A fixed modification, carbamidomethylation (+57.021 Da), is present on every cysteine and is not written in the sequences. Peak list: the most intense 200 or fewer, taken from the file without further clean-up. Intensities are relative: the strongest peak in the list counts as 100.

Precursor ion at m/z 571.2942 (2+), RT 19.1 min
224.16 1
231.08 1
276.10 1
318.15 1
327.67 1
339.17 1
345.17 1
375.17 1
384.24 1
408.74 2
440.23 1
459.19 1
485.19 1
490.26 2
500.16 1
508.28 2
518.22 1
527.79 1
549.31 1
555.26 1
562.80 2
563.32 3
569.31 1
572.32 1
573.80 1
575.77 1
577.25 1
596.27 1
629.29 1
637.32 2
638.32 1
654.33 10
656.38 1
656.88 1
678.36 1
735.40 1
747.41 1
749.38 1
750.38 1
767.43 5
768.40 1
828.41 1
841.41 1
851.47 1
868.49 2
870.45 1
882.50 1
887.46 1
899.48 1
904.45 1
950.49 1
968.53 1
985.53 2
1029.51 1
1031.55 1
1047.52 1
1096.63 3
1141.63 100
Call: SGMVIVDQHR (90%)
Modifications: none
Calculated mass: 1140.5710 Da
Bond coverage: 5 of 9
Organism: Flavobacterium johnsoniae
Order taken from the database: S1-M3, Q8-R10
Identified fragments:
mz,ion
276.10,b3
327.67,y5++
375.17,b4
440.23,y3
490.26,y8-H2O++
555.26,y4
569.31,b6-H2O
637.32,y5-NH3
638.32,y5-NH3 isotope
654.33,y5
767.43,y6

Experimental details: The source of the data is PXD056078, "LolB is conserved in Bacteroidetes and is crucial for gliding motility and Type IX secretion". The sample derives from Flavobacterium johnsoniae. The digesting enzyme was trypsin. Instrument | timsTOF Pro.